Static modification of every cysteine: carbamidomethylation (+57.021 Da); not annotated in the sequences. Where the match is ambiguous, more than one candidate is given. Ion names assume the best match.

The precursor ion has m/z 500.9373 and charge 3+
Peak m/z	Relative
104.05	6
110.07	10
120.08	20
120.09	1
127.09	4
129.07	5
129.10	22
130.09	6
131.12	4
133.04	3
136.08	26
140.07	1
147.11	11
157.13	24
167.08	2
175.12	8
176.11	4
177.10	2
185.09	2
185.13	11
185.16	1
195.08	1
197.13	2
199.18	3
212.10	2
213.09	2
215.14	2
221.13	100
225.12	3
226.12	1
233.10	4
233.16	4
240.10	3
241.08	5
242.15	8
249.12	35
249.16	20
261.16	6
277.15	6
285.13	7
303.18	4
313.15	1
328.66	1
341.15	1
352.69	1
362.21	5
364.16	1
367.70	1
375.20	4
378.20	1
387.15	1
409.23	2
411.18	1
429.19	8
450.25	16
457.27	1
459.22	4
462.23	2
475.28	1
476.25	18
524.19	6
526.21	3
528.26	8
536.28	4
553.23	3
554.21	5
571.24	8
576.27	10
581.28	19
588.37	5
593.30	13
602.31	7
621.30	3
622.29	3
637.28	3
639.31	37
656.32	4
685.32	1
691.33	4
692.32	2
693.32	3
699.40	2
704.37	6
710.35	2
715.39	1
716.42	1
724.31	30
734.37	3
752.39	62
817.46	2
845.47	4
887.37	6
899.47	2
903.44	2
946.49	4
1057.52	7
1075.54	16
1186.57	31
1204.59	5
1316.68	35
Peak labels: [(1316.68, "y11+"), (1186.57, "y10-NH3+"), (157.13, "a2+"), (1075.54, "y9+"), (593.30, "y10-H2O++"), (185.13, "b2+"), (576.27, "y5+"), (175.12, "y1+"), (602.31, "y10++"), (1057.52, "y9-H2O+"), (704.37, "y6+"), (946.49, "y8+"), (409.23, "y7++"), (817.46, "y7+"), (462.23, "y4+"), (457.27, "int. IKNT"), (352.69, "y6++"), (715.39, "y12++"), (387.15, "int. QEE")]
Best candidate: ALIQEEIKNTGER
Certainty: very high
Modifications: none
Molecular formula: C63H109N19O23
Calculated monoisotopic mass: 1499.7944 Da
Source protein: histidine--tRNA ligase (NEMVEDRAFT_v1g185216, A7S3F9)
Protein positions: 12-24
Protein's organism: Nematostella vectensis
Residues whose order the peaks leave open: T10-E12

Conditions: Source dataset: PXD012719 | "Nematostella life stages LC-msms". Biological source: Nematostella vectensis. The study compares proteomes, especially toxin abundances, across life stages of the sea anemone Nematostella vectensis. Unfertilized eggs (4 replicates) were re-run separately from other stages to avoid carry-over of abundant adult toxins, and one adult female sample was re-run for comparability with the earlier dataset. Peptides were produced with trypsin as the protease. The mass spectrometer used for acquisition was Q Exactive. Fragment peaks have been charge-reduced to 1+ wherever their charge could be determined.